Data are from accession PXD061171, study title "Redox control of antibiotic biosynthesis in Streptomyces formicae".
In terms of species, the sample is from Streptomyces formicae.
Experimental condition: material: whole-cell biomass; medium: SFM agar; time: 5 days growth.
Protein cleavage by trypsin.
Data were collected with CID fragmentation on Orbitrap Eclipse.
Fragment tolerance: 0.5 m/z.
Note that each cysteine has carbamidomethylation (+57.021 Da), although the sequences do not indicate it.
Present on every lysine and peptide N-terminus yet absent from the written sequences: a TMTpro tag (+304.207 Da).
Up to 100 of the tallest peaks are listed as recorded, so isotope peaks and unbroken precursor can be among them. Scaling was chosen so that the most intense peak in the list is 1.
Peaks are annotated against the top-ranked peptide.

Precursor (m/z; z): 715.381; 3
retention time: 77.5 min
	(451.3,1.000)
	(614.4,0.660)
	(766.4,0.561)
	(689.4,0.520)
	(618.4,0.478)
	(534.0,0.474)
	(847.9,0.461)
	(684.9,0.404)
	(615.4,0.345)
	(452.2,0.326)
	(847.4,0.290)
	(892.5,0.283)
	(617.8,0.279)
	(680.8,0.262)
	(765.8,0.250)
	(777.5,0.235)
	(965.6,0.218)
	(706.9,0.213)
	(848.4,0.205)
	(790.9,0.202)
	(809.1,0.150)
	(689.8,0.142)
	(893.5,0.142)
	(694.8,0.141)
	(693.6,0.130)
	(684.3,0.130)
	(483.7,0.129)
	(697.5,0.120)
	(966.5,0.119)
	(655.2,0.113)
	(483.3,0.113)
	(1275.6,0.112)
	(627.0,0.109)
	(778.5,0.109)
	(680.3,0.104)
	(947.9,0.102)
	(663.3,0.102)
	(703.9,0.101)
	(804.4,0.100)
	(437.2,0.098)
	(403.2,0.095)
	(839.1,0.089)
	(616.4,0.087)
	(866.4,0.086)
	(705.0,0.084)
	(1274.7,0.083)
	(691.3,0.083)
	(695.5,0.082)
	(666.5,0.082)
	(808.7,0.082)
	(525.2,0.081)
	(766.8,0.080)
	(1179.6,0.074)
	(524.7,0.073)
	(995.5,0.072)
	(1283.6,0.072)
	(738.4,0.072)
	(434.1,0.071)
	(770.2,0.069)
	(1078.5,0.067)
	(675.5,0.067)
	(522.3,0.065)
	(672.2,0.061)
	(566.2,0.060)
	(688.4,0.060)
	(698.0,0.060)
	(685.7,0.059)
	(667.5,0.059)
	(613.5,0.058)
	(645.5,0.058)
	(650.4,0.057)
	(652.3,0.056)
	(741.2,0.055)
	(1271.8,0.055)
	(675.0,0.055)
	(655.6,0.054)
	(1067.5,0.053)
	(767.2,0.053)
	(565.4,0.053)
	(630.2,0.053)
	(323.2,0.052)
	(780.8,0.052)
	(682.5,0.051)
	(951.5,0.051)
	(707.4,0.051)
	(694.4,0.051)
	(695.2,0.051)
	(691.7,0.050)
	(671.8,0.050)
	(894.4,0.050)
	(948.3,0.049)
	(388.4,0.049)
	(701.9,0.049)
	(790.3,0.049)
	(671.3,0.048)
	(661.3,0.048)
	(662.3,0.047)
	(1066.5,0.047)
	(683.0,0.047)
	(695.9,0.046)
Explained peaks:
| m/z | ion |
|---|---|
| 451.3 | y1 |
| 452.2 | y1 isotope |
| 483.3 | b7++ |
| 534.0 | b8++ |
| 614.4 | y2 |
| 615.4 | y2 isotope |
| 617.8 | b9-H2O++ |
| 627.0 | b9++ |
| 684.3 | b10++ |
| 703.9 | y8++ |
| 738.4 | b5 |
| 766.4 | b11++ |
| 777.5 | y3 |
| 778.5 | y3 isotope |
| 847.9 | b12++ |
| 866.4 | b6 |
| 892.5 | y4 |
| 893.5 | y4 isotope |
| 965.6 | b7 |
| 966.5 | b7 isotope |
| 1066.5 | b8 |
| 1078.5 | y5 |
| 1179.6 | y6 |
Interpretation: AAYGAQVTWDYYK (confidence 99%)
Modified residues: only the fixed ones
Monoisotopic mass: 2143.1235 Da
Intensity explained: 44%
Bonds covered: 8 of 12
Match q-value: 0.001
Neutral mass: 2143.121 Da